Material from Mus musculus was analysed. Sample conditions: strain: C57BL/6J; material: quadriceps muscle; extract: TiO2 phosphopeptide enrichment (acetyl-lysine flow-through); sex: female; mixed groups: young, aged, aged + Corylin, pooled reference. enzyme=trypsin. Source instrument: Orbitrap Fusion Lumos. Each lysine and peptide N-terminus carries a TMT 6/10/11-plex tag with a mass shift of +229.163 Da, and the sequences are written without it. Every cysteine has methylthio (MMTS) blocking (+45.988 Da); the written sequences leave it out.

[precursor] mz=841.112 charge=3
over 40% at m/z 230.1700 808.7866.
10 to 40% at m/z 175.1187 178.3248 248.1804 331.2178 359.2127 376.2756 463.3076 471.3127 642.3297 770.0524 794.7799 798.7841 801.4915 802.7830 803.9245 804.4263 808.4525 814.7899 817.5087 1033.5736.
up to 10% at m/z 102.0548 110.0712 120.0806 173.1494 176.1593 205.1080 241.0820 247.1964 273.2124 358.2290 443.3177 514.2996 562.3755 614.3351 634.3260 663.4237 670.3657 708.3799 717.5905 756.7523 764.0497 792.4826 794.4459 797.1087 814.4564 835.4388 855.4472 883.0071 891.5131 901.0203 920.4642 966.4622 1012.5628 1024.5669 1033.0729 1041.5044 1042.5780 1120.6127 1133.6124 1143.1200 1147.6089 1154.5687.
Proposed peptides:
1. EPGEPPLFSRPST[Phospho]PKTSR, probability 75%
2. EPGEPPLFSRPS[Phospho]TPKTSR, probability 10%
Localization is not certain.
Source protein: Striated muscle-specific serine/threonine-protein kinase (Speg, Q62407)
Residues: 534-551
Observed mass: 2520.314 Da
Fragment matches for the first candidate: 230.1700 = whole tag; 359.2127 = b1; 808.4525 = precursor-H3PO4+++; 817.5087 = y5; 331.2178 = a1; 804.4263 = b13-H3PO4++ M+1; 642.3297 = b4; 803.9245 = b13-H3PO4++; 175.1187 = y1; 891.5131 = y14-H3PO4++; 1033.0729 = y17-H3PO4++; 670.3657 = b10++; 835.4388 = precursor-NH3+++; 120.0806 = immonium F; 102.0548 = immonium E; 614.3351 = a4